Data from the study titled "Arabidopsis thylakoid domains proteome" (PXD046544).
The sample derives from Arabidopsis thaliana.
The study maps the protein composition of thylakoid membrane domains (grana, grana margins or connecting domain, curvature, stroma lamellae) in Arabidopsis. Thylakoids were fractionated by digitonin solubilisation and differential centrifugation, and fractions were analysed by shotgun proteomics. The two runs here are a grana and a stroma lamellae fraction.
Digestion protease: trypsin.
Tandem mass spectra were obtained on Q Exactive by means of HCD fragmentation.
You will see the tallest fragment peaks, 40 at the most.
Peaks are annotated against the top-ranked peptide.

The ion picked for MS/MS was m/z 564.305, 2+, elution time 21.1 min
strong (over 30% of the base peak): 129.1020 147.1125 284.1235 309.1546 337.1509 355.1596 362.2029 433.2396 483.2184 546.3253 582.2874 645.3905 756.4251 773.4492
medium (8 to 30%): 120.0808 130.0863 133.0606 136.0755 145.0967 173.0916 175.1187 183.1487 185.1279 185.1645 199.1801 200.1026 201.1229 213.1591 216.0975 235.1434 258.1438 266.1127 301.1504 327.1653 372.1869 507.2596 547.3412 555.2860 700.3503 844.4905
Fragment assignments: y1 +K at 147.1125, y3 +SQ at 362.2029, y4 +A at 433.2396, y5 +L at 546.3253, y6 +V at 645.3905, y7 +Q at 773.4492, y8 +A at 844.4905, b3 +(-17.03)-QAT at 284.1235, b4 +A at 355.1596, b5 +Q at 483.2184, b6 +V at 582.2874, y1-H2O at 129.1020, y1-NH3 at 130.0863, y2-NH3 at 258.1438, y7-NH3 at 756.4251, b3-H2O at 266.1127, b4-H2O at 337.1509, a4 at 327.1653, internal AT-CO at 145.0967, internal AT at 173.0916, internal LA at 185.1279, internal VL-CO at 185.1645, internal AQ at 200.1026, internal VL at 213.1591, internal SQ at 216.0975, internal TAQ at 301.1504, internal ATAQ at 372.1869
Candidates:
1. (-17.03)-QATAQVLASQK | firm, 99%
PTMs: cyclisation to pyroglutamate on the N-terminus | Formula: C48H82N14O17 | Calculated mass: 1126.5982 Da | Cleavages seen: 7 of 10 | Precursor neutral mass: 1126.595 Da | Order not fixed by the main ion series: Q1-T3, S9-Q10